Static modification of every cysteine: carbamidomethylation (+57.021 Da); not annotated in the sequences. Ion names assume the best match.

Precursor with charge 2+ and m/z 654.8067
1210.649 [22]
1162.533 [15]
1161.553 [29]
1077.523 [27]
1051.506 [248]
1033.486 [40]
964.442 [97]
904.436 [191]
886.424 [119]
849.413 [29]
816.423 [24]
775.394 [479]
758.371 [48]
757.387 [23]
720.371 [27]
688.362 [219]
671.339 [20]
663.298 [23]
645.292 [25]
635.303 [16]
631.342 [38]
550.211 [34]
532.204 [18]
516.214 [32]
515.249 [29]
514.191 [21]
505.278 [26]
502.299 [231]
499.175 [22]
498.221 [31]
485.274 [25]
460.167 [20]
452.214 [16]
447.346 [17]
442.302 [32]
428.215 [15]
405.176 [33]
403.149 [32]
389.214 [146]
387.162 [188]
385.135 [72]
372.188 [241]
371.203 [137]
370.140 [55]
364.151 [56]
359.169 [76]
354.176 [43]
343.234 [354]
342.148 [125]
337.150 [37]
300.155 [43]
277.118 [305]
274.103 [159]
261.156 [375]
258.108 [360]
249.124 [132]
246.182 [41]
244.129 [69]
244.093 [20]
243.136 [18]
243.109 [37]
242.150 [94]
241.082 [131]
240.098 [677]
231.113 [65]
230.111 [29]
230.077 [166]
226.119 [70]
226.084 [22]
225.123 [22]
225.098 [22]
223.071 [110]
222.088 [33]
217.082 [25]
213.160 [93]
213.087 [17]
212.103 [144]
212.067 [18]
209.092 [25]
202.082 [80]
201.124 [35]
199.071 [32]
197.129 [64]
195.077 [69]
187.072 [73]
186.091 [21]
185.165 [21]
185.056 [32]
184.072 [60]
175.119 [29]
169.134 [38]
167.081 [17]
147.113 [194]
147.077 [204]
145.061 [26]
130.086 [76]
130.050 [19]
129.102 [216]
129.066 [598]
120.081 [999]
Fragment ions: y(1) +K (147.113), y(2) +N (261.156), y(3) +Q (389.214), y(4) +L (502.299), y(5) +E (631.342), y(6) +G (688.362), y(7) +S (775.394), y(8) +E (904.436), y(9) +F (1051.506), b(2) +EQ (258.108), b(3) +F (405.176), y(1)-H2O (129.102), y(1)-NH3 (130.086), y(2)-NH3 (244.129), y(3)-H2O (371.203), y(3)-NH3 (372.188), y(4)-NH3 (485.274), y(6)-NH3 (671.339), y(7)-H2O (757.387), y(7)-NH3 (758.371), y(8)-H2O (886.424), y(9)-H2O (1033.486), y(10)-H2O (1161.553), y(10)-NH3 (1162.533), b(2)-H2O (240.098), b(2)-NH3 (241.082), b(3)-H2O (387.162), b(4)-H2O (516.214), a(2) (230.111), SG internal (145.061), GE internal (187.072), ES-H2O internal (199.071), ES internal (217.082), EL-H2O internal (225.123), LQ internal (242.150), QN internal (243.109), EL internal (243.136), FE-CO internal (249.124), ESG internal (274.103), FE internal (277.118), GEL internal (300.155), FES internal (364.151), ESGE internal (403.149), GELQ internal (428.215), imm. F (120.081)
Ranked matches:
#1 EQFESGELQNK - 99%
Modifications: none
Elemental formula: C55H85N15O22
Intensity explained: 66%
Cleavages seen: 9 of 10
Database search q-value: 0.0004
Neutral mass: 1307.599 Da
Residues the ladder does not order: E1-Q2

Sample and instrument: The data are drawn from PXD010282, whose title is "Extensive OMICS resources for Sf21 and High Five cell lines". Organisms in this study: Spodoptera frugiperda and Trichoplusia ni. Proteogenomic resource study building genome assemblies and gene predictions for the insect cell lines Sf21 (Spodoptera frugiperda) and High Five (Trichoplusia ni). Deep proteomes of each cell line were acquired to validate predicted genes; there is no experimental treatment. The sample: strain: Sf21; material: cells; extract: tryptic peptides, high pH reversed-phase prefractionated; method: MaxQuant Andromeda peak list, HCD FTMS. The peptides result from digestion with trypsin. Processing: isotope clusters collapsed and converted to charge 1; other peaks left as measured.